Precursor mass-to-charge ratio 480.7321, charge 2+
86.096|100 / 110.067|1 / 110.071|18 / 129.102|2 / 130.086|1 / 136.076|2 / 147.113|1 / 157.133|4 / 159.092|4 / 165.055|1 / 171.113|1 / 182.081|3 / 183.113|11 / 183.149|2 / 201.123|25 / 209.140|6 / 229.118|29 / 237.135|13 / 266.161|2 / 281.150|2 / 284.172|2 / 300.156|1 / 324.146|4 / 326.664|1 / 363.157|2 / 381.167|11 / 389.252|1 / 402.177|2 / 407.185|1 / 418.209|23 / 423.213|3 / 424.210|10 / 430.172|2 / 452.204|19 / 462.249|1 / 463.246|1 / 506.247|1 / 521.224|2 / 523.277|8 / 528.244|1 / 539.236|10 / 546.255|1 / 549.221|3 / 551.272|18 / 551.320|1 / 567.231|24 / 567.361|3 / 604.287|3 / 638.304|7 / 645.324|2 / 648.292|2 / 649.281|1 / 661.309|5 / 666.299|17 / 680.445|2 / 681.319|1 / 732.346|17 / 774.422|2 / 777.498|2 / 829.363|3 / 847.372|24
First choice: IDAGWHVY (confident)
PTMs: none
Molecular formula: C46H61N11O12
Calculated mass: 959.4501 Da
Precursor error: -0.5 ppm
Share of listed intensity explained: 68%
Residues whose order the peaks leave open: none
Peak assignments:
m/z 86.096: L/I immonium
m/z 110.071: H immonium
m/z 136.076: Y immonium
m/z 159.092: W immonium
m/z 182.081: y1
m/z 201.123: a2
m/z 209.140: internal HV-CO
m/z 229.118: b2
m/z 237.135: internal HV
m/z 281.150: y2
m/z 300.156: b3
m/z 324.146: internal WH
m/z 381.167: internal GWH
m/z 418.209: y3
m/z 423.213: internal WHV
m/z 430.172: internal DAGW
m/z 452.204: internal AGWH
m/z 604.287: y4
m/z 661.309: y5
m/z 732.346: y6
m/z 829.363: y7-H2O
m/z 847.372: y7

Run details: Sample species: Prevotella intermedia ATCC 25611 = DSM 20706. Recorded for this sample: strain: ATCC 25611. Proteolysis was carried out with trypsin. The instrument was Orbitrap Fusion Lumos.